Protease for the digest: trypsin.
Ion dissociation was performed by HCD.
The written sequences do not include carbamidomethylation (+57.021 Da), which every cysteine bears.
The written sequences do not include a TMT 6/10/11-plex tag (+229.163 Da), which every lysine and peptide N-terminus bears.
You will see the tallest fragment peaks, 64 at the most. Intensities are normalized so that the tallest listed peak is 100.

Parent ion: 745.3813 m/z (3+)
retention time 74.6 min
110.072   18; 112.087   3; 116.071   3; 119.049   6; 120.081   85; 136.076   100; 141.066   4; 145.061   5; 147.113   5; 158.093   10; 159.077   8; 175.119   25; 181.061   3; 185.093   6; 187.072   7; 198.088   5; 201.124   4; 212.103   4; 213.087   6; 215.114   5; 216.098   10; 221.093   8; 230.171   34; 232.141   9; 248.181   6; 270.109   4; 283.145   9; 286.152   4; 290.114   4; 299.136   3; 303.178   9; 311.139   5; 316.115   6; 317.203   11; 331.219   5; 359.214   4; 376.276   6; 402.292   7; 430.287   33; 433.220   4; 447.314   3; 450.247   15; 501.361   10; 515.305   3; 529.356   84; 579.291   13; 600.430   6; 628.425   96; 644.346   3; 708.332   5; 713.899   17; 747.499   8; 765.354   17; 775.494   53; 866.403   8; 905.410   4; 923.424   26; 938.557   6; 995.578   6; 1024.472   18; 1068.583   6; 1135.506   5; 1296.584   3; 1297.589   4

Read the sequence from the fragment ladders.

The 3+ precursor ion, m/z 745.3813, has neutral mass 2233.122 Da.

y series, C-terminal residue first, counted from water plus a proton (19.018):
y1 175.119: +156.101 = R
y2 232.141: +57.022 = G
y3 303.178: +71.037 = A
y4 450.247: +147.069 = F
y5 579.291: +129.044 = E
y6 708.332: +129.041 = E
y7 765.354: +57.022 = G
y8 866.403: +101.049 = T
y9 923.424: +57.021 = G
y10 1024.472: +101.048 = T
y 1296.584: +272.112 = unidentified residues
Spacing between the final y ion and MH+: 937.55 = unidentified residues

Start at 1.007 (a proton) and follow the b series from the N-terminus:
b1 317.203: +316.196 = S with the terminal +229.16
b2 430.287: +113.084 = L/I
b3 529.356: +99.069 = V
b4 628.425: +99.069 = V
b5 775.494: +147.069 = F
b6 938.557: +163.063 = Y
b7 995.578: +57.021 = G

Given the precursor mass, the b ion at 995.578 and the y ion at 1024.472 break bonds that are 215.09 apart: maybe N + T, or Q + S; order not shown

Together the steps give SLVVFYG[gap 215.09]TGTGEEFAGR, with each open stretch written as its mass. L stands for leucine or isoleucine, which have the same mass.

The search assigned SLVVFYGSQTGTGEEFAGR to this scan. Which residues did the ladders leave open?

- SQ: calculated 215.091, observed 215.09
Its calculated mass is 2233.122 Da, and the precursor gives 2233.122.

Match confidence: 99%
Fragment ions: Imm-R-NH3 at 112.087 | Imm-F at 120.081 | Imm-Y at 136.076 | int(TG-H2O) at 141.066 | int(GS) at 145.061 | y1-NH3 at 158.093 | int(TG) at 159.077 | y1 at 175.119 | int(GE) at 187.072 | int(SQ-H2O) at 198.088 | y2-NH3 at 215.114 | int(SQ) at 216.098 | int(YG) at 221.093 | whole tag at 230.171 | y2 at 232.141 | int(FY-CO) at 283.145 | y3-NH3 at 286.152 | y3 at 303.178 | int(FY) at 311.139 | int(GEE) at 316.115 | b1 at 317.203 | a2 at 402.292 | b2 at 430.287 | y4-NH3 at 433.220 | y4 at 450.247 | a3 at 501.361 | b3 at 529.356 | y5 at 579.291 | a4 at 600.430 | b4 at 628.425 | y6 at 708.332 | a5 at 747.499 | y7 at 765.354 | b5 at 775.494 | y8 at 866.403 | y9-H2O at 905.410 | y9 at 923.424 | b6 at 938.557 | b7 at 995.578 | y10 at 1024.472 | y11-NH3 at 1135.506 | y13 at 1296.584 | y13 iso1 at 1297.589